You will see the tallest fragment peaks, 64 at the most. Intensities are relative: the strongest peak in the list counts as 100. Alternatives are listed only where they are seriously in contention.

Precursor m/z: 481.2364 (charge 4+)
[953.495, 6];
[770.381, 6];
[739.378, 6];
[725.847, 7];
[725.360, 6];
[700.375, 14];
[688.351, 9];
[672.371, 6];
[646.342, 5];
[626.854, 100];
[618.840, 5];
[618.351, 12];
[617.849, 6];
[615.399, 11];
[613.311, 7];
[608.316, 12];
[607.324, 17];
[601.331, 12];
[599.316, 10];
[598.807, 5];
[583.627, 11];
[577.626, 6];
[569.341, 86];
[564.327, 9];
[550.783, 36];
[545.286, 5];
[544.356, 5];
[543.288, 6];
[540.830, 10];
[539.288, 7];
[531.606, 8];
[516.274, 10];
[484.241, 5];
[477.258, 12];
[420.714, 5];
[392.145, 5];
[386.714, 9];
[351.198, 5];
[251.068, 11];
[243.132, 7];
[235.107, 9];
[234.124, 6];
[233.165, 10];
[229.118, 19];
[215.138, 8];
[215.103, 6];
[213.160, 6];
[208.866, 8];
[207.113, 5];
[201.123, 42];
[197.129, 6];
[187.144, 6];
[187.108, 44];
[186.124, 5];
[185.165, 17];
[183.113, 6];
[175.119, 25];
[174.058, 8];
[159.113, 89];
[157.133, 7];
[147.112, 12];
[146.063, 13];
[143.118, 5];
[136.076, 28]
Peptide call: (ac)-MDSFGKEALEAHNKFR
Chance of being right: 0.90
Other possibilities: none in contention
PTMs: acetylation on the N-terminus
Calculated monoisotopic mass: 1920.9152 Da
Matched intensity: 13%
Backbone bonds with an ion: 8 of 15
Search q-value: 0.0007
Measured neutral mass: 1920.916 Da
Order taken from the database: G5-E10, N13-F15
Peaks accounted for: [(146.06, "a1"), (174.06, "b1"), (175.12, "y1"), (351.20, "y5²⁺"), (386.71, "y6²⁺"), (516.27, "y13³⁺"), (545.29, "y14³⁺"), (564.33, "y4"), (583.63, "y15³⁺"), (598.81, "y10-H2O²⁺"), (700.38, "y12²⁺")]

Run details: The sample originates from Pocillopora acuta. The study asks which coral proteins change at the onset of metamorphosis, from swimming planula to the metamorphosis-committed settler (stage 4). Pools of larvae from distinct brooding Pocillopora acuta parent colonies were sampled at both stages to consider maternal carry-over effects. Sample details: material: whole larvae (pool of 10); time: planula larva. Proteins were cut into peptides with trypsin. The instrument in this experiment was Q Exactive HF; ions were fragmented by HCD.